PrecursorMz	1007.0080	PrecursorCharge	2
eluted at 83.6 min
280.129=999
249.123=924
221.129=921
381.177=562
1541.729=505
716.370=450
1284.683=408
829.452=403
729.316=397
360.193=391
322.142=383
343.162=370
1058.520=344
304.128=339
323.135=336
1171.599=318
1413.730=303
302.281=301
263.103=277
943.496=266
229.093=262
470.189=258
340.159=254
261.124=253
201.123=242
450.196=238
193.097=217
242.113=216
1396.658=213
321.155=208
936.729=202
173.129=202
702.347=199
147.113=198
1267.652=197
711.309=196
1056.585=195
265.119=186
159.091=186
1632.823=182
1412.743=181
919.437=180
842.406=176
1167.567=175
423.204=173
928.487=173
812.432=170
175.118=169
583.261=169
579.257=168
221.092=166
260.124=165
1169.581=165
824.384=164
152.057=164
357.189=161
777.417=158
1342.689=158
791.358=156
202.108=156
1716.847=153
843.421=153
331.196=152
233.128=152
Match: NNKPYVINDLLGAGYTFN (0.99)
Modified residues: none
Molecular formula: C92H137N23O28
Calculated mass: 2012.0003 Da
Mass error: +0.5 ppm
Intensity explained: 44%
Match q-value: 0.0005
Precursor neutral mass: 2012.001 Da
Termini: one end was not made by the enzyme
Order not fixed by the main ion series: P4-V6, G12-A13, G14-Y15, F17-N18
Peak annotations: b2 229.093, y2-NH3 263.103, y2 280.129, b3-NH3 340.159, internal IND 343.162, b3 357.189, internal PYV 360.193, y3 381.177, y5-H2O 583.261, internal PYVIND 702.347, y7-H2O 711.309, b6 716.370, y7 729.316, b7-NH3 812.432, y8-H2O 824.384, b7 829.452, y8 842.406, b8 943.496, b9 1058.520, b10 1171.599, b11-NH3 1267.652, b11 1284.683, b13 1412.743, b15 1632.823, b16-NH3 1716.847

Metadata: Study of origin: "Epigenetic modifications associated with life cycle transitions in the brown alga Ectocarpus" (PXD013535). In terms of species, the sample is from Ectocarpus siliculosus. Experimental condition: strain: Ec32; material: histones from isolated nuclei; extract: acid-extracted histones, SDS-PAGE gel band, protease digest. Digestion of the proteins employed trypsin. Fragment spectra were generated by HCD and measured on Q Exactive HF-X.